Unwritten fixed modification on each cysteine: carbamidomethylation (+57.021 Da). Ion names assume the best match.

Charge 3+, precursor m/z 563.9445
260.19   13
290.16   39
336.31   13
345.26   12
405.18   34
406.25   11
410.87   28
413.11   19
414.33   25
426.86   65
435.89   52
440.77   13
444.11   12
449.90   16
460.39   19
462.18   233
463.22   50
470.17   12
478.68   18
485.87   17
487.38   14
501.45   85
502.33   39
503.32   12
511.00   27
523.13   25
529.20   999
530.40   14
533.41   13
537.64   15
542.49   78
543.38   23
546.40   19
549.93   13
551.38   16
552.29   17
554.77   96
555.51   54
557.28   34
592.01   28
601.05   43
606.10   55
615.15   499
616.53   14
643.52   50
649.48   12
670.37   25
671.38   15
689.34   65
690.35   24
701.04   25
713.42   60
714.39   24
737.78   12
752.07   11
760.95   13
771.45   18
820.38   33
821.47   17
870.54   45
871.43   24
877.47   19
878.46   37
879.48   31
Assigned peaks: [(290.16, "y2 +DR"), (405.18, "y3 +D"), (462.18, "y4 +G"), (689.34, "y6 +QV"), (820.38, "y7 +M"), (410.87, "y7++"), (511.00, "y9++ +TV"), (670.37, "b6"), (870.54, "b8 +TV"), (435.89, "b8++"), (501.45, "b9++ +M"), (615.15, "b11++ +QV"), (643.52, "b12++ +G"), (406.25, "y3 iso1"), (463.22, "y4 iso1"), (690.35, "y6 iso1"), (821.47, "y7 iso1"), (871.43, "b8 iso1")]
Leading candidate: DRIEGVTVMQVGDDR
Match confidence: 99%
Modifications: none
Molecular formula: C68H116N22O26S
Calculated monoisotopic mass: 1688.8152 Da
Backbone bonds with an ion: 6 of 14
Observed mass: 1688.812 Da

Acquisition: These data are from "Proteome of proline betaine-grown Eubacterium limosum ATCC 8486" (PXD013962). This sample is of Eubacterium limosum origin. Conditions of this sample: strain: ATCC 8486; material: cells; medium: defined medium with 50 mM proline betaine; treatment: growth substrate proline betaine. The proteins underwent trypsin digestion. Data were collected on Orbitrap Fusion. MS2 resolution: low (0.5 m/z tolerance).